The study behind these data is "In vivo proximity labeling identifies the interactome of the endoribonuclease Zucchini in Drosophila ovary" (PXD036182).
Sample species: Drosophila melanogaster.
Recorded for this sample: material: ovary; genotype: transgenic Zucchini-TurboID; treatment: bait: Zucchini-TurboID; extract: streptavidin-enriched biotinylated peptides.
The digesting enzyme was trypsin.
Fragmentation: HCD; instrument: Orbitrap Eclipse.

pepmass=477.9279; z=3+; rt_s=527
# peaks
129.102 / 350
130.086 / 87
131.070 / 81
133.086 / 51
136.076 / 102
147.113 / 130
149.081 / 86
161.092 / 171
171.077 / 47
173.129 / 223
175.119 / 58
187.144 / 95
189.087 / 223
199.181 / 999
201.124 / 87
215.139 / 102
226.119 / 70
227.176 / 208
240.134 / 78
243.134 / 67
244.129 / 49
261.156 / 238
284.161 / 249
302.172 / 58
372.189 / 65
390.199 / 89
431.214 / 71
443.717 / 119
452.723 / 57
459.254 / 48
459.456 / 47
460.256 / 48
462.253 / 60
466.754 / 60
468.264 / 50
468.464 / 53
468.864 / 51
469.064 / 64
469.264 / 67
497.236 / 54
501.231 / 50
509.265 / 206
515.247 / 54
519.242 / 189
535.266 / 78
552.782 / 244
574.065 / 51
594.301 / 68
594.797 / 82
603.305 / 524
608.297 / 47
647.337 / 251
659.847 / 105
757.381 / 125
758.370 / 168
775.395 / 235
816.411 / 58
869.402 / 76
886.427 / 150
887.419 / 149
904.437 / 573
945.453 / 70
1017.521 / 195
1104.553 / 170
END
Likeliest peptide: IITSIEQKEENK, secure
PTMs: none
Cleavages seen: 11 of 11
Ions assigned: 129.102 [y1-H2O+], 130.086 [y1-NH3+], 147.113 [y1+], 161.092 [int. TS-CO], 171.077 [int. TS-H2O], 173.129 [int. SI-CO], 187.144 [int. IT-CO], 189.087 [int. TS], 199.181 [a2+], 201.124 [int. SI], 215.139 [int. IT], 227.176 [b2+], 243.134 [int. IE], 244.129 [y2-NH3+], 261.156 [y2+], 284.161 [int. ITS-H2O], 302.172 [int. ITS], 372.189 [y3-H2O+], 390.199 [y3+], 431.214 [int. TSIE], 443.717 [y7-H2O++], 452.723 [y7++], 501.231 [y4-H2O+], 509.265 [y8++], 515.247 [int. EQKE], 519.242 [y4+], 552.782 [y9++], 594.301 [y10-H2O++], 594.797 [y10-NH3++], 603.305 [y10++], 647.337 [y5+], 659.847 [y11++], 757.381 [y6-H2O+], 758.370 [y6-NH3+], 775.395 [y6+], 886.427 [y7-H2O+], 887.419 [y7-NH3+], 904.437 [y7+], 1017.521 [y8+], 1104.553 [y9+]